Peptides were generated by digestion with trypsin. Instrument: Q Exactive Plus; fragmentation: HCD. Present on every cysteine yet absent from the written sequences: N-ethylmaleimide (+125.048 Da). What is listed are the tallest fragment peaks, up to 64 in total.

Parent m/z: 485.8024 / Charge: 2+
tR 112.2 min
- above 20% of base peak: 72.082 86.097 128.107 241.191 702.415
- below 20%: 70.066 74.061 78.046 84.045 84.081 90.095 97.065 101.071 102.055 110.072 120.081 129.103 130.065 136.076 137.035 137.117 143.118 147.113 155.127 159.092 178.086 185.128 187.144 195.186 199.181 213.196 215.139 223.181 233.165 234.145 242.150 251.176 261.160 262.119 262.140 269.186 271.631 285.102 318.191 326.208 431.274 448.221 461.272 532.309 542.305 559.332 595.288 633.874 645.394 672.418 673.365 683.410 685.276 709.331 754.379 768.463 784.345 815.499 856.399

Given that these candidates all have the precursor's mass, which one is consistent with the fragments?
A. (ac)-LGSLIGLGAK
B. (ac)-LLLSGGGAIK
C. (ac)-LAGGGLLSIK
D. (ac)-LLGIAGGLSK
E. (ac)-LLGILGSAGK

Candidate D.

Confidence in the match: high, 85%
Peak annotations:
84.081 → K-NH3 immonium
86.097 → L/I immonium
128.107 → a(1)
129.103 → y(1)-H2O
147.113 → y(1)
185.128 → internal IA
234.145 → y(2)
241.191 → a(2)
242.150 → internal GIA
251.176 → b(2)-H2O
269.186 → b(2)
326.208 → b(3)
461.272 → y(5)
532.309 → y(6)
645.394 → y(7)
702.415 → y(8)
815.499 → y(9)